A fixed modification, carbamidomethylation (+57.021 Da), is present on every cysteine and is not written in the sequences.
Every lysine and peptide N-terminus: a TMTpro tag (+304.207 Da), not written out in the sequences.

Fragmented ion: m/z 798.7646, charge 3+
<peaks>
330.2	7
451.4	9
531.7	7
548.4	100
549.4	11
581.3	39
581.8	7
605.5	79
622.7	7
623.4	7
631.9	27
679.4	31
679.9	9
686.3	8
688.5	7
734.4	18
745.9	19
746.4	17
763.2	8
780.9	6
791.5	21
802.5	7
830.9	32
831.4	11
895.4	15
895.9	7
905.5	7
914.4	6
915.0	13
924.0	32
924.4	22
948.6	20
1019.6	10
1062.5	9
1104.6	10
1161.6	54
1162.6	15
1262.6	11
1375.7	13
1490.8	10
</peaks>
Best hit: NEDWVNVTLDLGEGPK (secure)
Mods: only the fixed ones
Chemical formula: C94[13C]14H170N22[15N]4O34
Theoretical neutral mass: 2393.2724 Da
Explained intensity: 82%
Backbone bonds with an ion: 11 of 15
Organism: Streptomyces formicae
Order not shown by the fragments: N1-V5
Peak identities:
y2: 548.4
y3: 605.5
b7: 1161.6
b7^2: 581.3
b12^2: 830.9
y14^2 or b14^2: 924.0
b9-H2O^2: 679.4
b8^2: 631.9
y5: 791.5
b5: 948.6
b10^2: 745.9
y4: 734.4
b7 M+1: 1162.6
b13^2: 895.4
b9: 1375.7
b14-H2O^2 or y14-H2O^2: 915.0
y2 M+1: 549.4
b8: 1262.6
y7: 1019.6
b10: 1490.8
b6: 1062.5
y1: 451.4
b11^2: 802.5
b6^2: 531.7
b8-H2O^2: 622.7
b9^2: 688.5

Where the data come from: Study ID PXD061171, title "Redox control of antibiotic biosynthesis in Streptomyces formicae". The sample was obtained from Streptomyces formicae. Sample details: material: whole-cell biomass; medium: SFM agar; time: 5 days growth. Proteins were subjected to digestion with trypsin. Instrument used: Orbitrap Eclipse. Fragmentation used: CID. Fragments were measured at unit resolution, so match them within 0.5 m/z.